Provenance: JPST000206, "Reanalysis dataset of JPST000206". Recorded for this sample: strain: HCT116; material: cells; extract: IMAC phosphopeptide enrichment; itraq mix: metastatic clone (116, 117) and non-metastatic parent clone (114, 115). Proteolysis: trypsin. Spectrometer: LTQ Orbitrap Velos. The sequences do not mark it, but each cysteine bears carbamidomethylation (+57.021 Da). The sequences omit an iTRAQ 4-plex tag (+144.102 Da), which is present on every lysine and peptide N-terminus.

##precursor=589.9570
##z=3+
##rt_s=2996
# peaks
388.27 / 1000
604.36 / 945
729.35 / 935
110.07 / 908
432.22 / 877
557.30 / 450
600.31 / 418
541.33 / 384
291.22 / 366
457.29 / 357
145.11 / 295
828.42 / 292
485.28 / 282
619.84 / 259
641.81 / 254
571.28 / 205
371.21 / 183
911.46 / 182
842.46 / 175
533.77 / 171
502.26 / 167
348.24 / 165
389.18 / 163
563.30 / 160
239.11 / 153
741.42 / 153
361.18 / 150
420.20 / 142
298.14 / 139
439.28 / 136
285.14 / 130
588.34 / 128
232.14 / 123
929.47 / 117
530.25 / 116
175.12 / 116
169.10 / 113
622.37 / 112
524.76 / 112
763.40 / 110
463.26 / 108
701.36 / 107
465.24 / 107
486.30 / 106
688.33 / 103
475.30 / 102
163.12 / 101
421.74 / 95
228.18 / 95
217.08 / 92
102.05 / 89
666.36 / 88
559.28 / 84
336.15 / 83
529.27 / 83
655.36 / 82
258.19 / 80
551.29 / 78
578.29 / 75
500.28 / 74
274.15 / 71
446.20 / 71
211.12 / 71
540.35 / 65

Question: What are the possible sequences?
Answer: SEAPAEVTHFS[+79.9663]PK
Posterior probability: 0.99

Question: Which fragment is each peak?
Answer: y1 (291.22) | y2 (388.27) | y5(2+) (420.20) | b1 (232.14) | b2 (361.18) | b3 (432.22) | b4 (529.27) | b5 (600.31) | b6 (729.35) | b7 (828.42) | b8 (929.47) | b9(2+) (533.77) | y3-98 (457.29) | y4-98 (604.36) | y5-98 (741.42) | y5-98(2+) (371.21) | y6-98 (842.46) | y6-98(2+) (421.74) | y10-98(2+) (619.84) | y11-98(2+) (655.36) | b8-18 (911.46) | b9-18(2+) (524.76) | b11-98(2+) (641.81) | a6 (701.36) | parent-98(3+) (557.30) | int(AP) (169.10) | int(TH-28) (211.12) | int(TH) (239.11) | int(HF) (285.14) | int(EAP) (298.14) | immonium E (102.05) | immonium H (110.07) | whole tag (145.11)

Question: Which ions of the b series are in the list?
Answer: b1, b2, b3, b4, b5, b6, b7, b8 and b9.

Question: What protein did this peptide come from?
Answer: Tetratricopeptide repeat protein 33 (TTC33, Q6PID6), residues 187 to 199.